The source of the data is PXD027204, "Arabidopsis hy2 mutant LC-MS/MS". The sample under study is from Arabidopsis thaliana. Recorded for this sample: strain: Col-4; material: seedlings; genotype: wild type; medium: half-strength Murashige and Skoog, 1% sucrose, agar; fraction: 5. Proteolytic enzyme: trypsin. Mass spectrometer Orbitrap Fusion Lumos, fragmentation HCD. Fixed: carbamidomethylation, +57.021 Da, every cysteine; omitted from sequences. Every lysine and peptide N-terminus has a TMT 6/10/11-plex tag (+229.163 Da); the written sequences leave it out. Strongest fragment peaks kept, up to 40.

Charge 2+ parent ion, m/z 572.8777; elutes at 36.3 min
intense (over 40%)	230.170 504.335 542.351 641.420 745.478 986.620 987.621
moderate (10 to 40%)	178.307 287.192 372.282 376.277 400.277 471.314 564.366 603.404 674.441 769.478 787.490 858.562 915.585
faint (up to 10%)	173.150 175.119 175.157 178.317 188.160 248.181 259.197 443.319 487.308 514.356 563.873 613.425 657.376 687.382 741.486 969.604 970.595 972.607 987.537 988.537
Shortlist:
  GLAAVQK	99%
Molecular formula: C46[13C]8H95N11[15N]2O13; Precursor mass error: +2.4 ppm; Intensity explained: 68%; Bonds covered: 6 of 6
Fragment matches:
230.170  tag ion
542.351  b4
641.420  b5
504.335  y2
745.478  y5
471.314  b3
674.441  y4
400.277  b2
376.277  y1
603.404  y3
769.478  b6
287.192  b1
372.282  a2
858.562  y6
564.366  p-NH3++
443.319  a3
613.425  a5
514.356  a4
487.308  y2-NH3
563.873  p-H2O++
259.197  a1
741.486  a6